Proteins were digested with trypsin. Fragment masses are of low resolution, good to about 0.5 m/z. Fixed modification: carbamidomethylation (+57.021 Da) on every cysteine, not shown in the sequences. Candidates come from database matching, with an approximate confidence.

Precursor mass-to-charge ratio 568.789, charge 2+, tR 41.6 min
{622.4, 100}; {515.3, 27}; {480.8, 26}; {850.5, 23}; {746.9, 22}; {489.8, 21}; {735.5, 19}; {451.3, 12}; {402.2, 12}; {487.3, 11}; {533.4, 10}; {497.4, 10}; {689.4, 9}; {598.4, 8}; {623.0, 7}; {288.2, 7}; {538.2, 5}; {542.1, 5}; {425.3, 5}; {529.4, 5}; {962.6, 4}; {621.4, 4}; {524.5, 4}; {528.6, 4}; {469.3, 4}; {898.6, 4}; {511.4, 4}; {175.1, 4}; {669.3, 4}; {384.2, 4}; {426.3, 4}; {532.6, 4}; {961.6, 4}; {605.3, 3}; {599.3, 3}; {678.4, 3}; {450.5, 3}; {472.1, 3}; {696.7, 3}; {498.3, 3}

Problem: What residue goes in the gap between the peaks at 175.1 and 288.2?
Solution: Subtraction gives 113.1, which matches the residue mass of leucine or isoleucine (L/I) (113.1).

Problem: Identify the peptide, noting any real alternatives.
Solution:
#1 ASQDIGNYLR | high, 99%

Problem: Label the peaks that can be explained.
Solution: 175.1 y1 | 288.2 y2 | 384.2 b4-H2O | 402.2 b4 | 451.3 y3 | 480.8 y8-H2O(2+) | 487.3 a5 | 489.8 y8(2+) | 497.4 b5-H2O | 515.3 b5 | 533.4 y9(2+) | 605.3 y5-NH3 | 622.4 y5 | 669.3 b7-NH3 | 735.5 y6 | 850.5 y7 | 961.6 y8-NH3 | 962.6 b9